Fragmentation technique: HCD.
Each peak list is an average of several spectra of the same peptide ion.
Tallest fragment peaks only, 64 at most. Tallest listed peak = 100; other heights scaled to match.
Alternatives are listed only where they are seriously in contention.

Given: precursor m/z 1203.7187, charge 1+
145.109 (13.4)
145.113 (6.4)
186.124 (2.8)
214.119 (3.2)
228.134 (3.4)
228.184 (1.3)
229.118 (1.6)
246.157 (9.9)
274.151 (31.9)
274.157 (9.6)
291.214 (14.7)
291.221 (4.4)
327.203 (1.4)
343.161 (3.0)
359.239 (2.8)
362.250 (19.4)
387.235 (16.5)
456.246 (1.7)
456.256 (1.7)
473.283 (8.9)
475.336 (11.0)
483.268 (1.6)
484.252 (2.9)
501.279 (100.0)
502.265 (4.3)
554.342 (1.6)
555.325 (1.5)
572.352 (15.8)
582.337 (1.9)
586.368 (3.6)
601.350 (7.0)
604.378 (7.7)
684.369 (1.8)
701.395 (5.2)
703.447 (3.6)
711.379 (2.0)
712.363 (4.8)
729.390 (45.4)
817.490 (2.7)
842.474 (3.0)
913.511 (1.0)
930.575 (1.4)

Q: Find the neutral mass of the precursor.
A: Mass (neutral) 1202.711 Da, computed as (m/z − 1.00728) × 1.

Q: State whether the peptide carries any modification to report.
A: Yes. Mods: an iTRAQ 4-plex tag on the N-terminus and an iTRAQ 4-plex tag on K8.

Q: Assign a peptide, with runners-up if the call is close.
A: {"[+144.1021]-EINVEIAK[+144.1021]": "99%"}

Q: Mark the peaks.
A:
145.109  cleaved tag
186.124  int. NV-CO
214.119  int. NV
228.134  int. IN
229.118  int. VE
246.157  a1
274.151  b1
291.214  y1
327.203  int. INV
343.161  int. NVE
359.239  a2
362.250  y2
387.235  b2
456.246  int. INVE
473.283  a3
475.336  y3
501.279  b3
582.337  b4-H2O
586.368  y4-H2O
604.378  y4
701.395  a5
703.447  y5
711.379  b5-H2O
712.363  b5-NH3
729.390  b5
817.490  y6
842.474  b6
913.511  b7
930.575  y7

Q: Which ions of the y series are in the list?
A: y1, y2, y3, y4, y5, y6 and y7.

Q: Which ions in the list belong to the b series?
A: b1, b2, b3, b5, b6 and b7.

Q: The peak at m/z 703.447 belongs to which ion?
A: The peak at m/z 703.447 belongs to y5, i.e. the last 5 residues (VEIAK), charge 1+.